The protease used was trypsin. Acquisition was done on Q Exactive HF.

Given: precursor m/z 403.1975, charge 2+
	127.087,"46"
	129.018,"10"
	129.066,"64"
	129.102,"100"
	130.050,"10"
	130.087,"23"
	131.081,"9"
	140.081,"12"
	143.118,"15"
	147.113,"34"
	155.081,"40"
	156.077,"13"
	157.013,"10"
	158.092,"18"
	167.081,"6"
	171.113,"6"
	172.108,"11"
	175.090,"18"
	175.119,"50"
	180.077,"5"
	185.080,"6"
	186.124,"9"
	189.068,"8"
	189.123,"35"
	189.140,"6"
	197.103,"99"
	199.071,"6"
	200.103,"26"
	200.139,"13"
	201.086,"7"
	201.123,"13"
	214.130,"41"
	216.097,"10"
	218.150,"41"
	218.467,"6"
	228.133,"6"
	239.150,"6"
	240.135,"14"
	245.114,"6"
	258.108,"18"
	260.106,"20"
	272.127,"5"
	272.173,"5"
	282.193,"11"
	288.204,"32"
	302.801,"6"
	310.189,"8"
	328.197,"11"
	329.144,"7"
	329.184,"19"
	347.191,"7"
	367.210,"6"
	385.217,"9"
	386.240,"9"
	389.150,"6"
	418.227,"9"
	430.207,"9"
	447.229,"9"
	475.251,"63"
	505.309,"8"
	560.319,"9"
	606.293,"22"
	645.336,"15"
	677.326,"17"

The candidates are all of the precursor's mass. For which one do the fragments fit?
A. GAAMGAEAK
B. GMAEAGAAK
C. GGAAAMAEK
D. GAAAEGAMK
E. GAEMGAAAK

Option A.

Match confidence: 0.99
Explained peaks:
129.066 → b2
129.102 → y1-H2O
130.087 → y1-NH3
147.113 → y1
172.108 → a3
200.103 → b3
200.139 → y2-H2O
201.123 → y2-NH3
218.150 → y2
258.108 → int GAE
260.106 → int AMG
329.144 → int GAEA
329.184 → y3-H2O
347.191 → y3
389.150 → int MGAE
418.227 → y4
475.251 → y5
606.293 → y6
677.326 → y7